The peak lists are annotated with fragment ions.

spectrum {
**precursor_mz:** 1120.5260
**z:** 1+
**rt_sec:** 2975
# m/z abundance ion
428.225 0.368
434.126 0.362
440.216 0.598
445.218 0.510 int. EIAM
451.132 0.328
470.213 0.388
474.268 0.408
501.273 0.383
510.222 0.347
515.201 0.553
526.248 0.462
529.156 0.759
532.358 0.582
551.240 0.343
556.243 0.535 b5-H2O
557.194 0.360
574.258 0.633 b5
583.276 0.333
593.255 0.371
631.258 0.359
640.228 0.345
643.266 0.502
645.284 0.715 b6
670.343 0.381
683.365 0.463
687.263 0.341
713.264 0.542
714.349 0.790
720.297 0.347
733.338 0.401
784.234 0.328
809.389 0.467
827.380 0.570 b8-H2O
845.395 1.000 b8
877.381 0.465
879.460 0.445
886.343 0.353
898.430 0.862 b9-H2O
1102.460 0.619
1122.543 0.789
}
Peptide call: EEIAMAVTAW
Match probability: 90%
Competing matches: n/a
Modified residues: none | Elemental formula: C50H77N11O16S | Monoisotopic mass: 1119.5270 Da | Matched intensity: 24% | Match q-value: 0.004 | Protein match: Methionine--tRNA ligase, cytoplasmic (MARS1, P56192) | Residues: 231-240 | Precursor neutral mass: 1119.519 Da | Residues whose order the peaks leave open: E1-M5, V7-T8, A9-W10

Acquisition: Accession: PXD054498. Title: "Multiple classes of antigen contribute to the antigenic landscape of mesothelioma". The sample was obtained from Homo sapiens. Experimental condition: material: pleural effusion cells; clinical group: epithelioid malignant pleural mesothelioma; extract: HLA class I peptides (W6/32 immunoprecipitation). Protease digestion: not performed. Data were collected on Bruker Daltonics timsTOF series.